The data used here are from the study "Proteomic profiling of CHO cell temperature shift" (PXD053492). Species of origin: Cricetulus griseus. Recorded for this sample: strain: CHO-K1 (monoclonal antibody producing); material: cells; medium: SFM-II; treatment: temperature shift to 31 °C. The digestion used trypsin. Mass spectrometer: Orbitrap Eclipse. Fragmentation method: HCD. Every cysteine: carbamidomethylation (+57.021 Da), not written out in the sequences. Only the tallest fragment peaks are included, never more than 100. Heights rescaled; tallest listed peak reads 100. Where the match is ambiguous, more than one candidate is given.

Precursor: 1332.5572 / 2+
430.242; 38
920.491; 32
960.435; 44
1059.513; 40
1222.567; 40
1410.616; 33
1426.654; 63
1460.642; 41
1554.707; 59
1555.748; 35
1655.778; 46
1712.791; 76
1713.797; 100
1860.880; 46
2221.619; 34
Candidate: GEDDSWDFGTGAGFYVNATEDPWK
Match probability: 90%
Chemical formula: C120H158N28O42 | Precursor error: -3.4 ppm | Matched intensity: 70% | Order not shown by the fragments: G1-F8, G11-A12, G13-F14, N17-D21, P22-K24
Peak assignments: y3 at 430.242, y8 at 960.435, y9 at 1059.513, y10 at 1222.567, y12 at 1426.654, y14 at 1554.707, y15 at 1655.778, y16 at 1712.791, y16 isotope at 1713.797